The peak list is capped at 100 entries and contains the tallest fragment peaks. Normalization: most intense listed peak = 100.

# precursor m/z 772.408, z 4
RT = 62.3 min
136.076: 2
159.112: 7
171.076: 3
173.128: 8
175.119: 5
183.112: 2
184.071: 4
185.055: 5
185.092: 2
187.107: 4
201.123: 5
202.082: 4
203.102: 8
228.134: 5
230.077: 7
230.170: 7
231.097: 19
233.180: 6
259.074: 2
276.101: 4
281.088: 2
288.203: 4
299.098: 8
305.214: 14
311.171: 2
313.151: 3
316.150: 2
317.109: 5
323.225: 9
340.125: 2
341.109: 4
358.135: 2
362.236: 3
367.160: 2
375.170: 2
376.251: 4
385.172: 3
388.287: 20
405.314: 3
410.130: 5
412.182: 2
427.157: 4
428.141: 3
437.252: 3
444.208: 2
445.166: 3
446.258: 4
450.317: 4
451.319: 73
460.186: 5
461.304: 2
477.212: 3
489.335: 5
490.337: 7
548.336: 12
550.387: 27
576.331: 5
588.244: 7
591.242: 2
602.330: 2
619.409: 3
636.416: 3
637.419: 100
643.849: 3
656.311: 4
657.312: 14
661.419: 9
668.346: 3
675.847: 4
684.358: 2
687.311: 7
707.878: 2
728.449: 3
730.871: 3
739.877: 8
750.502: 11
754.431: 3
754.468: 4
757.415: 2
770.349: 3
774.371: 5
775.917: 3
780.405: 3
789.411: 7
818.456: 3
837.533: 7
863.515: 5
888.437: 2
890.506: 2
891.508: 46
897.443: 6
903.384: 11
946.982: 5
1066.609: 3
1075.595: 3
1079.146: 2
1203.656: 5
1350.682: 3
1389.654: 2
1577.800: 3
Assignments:
451.32	y(1) +K[+304.2071]
550.39	y(2) +V
637.42	y(3) +S
750.50	y(4) +I
837.53	y(5) +S
1066.61	y(7) +DN
231.10	b(2) +TE
891.51	b(5) +IDK[+304.2071]
446.26	b(5)++
1075.60	b(7) +PS
1203.66	b(8) +Q
602.33	b(8)++
1350.68	b(9) +M[+15.9949]
675.85	b(9)++
739.88	b(10)++ +Q
1577.80	b(11) +V
789.41	b(11)++
897.44	b(13)++ +TD
946.98	b(14)++ +V
619.41	y(3)-H2O
437.25	b(5)-H2O++
730.87	b(10)-H2O++
780.41	b(11)-H2O++
888.44	b(13)-H2O++
203.10	a(2)
863.52	a(5)
159.11	internal-SV-CO
173.13	internal-VT-CO
183.11	internal-VT-H2O
184.07	internal-NS-H2O
185.09	internal-PS
187.11	internal-SV
201.12	internal-VT
202.08	internal-NS
228.13	internal-QV
230.08	internal-DN
276.10	internal-QM[+15.9949]
299.10	internal-DNS-H2O
313.15	internal-PSQ
316.15	internal-VTD
317.11	internal-DNS
358.14	internal-QDN
375.17	internal-M[+15.9949]QV
444.21	internal-QVTD
445.17	internal-QDNS
460.19	internal-PSQM[+15.9949]
548.34	internal-DK[+304.2071]
588.24	internal-PSQM[+15.9949]Q
661.42	internal-IDK[+304.2071]
687.31	internal-PSQM[+15.9949]QV
305.21	intact tag
Plausible peptides:
  TEIDK[+304.2071]PSQM[+15.9949]QVTDVQDNSISVK[+304.2071], probability 0.99
Chemical formula: C118[13C]14H222N30[15N]4O47S
Monoisotopic mass: 3085.6098 Da
Cleavages seen: 15 of 21
Protein match: Fibronectin (FN1, P02751)
Residues: 1631-1652
Organism: Homo sapiens
Order not shown by the fragments: T1-E2, I3-K5, P6-S7, T12-D13, D16-N17

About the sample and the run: Taxon: Homo sapiens. The peptides result from digestion with trypsin. The instrument in this experiment was Orbitrap Exploris 480; ions were fragmented by HCD.